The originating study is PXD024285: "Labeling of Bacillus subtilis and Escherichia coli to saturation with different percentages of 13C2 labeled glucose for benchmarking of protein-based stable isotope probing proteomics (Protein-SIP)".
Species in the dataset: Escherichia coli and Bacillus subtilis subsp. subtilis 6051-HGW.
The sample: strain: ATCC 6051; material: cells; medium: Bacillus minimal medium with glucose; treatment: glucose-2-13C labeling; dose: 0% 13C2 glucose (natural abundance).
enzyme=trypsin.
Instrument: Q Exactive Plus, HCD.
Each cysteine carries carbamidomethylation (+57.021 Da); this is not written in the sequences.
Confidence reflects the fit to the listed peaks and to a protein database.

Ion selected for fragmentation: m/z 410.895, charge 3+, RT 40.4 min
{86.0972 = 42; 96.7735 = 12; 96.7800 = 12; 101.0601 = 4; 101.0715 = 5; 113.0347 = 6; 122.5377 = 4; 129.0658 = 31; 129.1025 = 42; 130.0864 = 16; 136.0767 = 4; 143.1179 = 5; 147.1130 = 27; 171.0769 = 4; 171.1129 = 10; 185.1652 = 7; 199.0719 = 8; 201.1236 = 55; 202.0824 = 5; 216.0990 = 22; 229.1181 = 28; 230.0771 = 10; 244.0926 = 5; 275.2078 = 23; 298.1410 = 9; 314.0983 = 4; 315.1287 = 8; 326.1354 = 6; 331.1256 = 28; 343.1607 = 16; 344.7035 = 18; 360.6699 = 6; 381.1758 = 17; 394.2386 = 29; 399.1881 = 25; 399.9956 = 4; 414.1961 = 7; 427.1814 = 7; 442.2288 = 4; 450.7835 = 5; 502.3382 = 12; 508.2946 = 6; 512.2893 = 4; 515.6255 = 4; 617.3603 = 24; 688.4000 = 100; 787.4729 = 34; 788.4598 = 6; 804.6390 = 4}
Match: TNDLVADQVKK
P(correct): 99%
Modified residues: none | Elemental formula: C52H91N15O19 | Calculated monoisotopic mass: 1229.6616 Da | Share of listed intensity explained: 78% | Bond coverage: 8 of 10 | Residues whose order the peaks leave open: T1-N2, Q8-V9
Peak assignments: 147.1130 = y1; 275.2078 = y2; 502.3382 = y4; 617.3603 = y5; 688.4000 = y6; 344.7035 = y6++; 787.4729 = y7; 394.2386 = y7++; 450.7835 = y8++; 508.2946 = y9++; 216.0990 = b2; 331.1256 = b3; 129.1025 = y1-H2O; 130.0864 = y1-NH3; 199.0719 = b2-NH3; 314.0983 = b3-NH3; 427.1814 = b4-NH3; 143.1179 = internal VA-CO; 171.1129 = internal VA; 201.1236 = internal DL-CO; 202.0824 = internal ND-CO; 229.1181 = internal DL; 230.0771 = internal ND; 244.0926 = internal DQ; 315.1287 = internal ADQ; 343.1607 = internal NDL; 414.1961 = internal VADQ; 442.2288 = internal NDLV; 86.0972 = Imm-L/I; 101.0715 = Imm-Q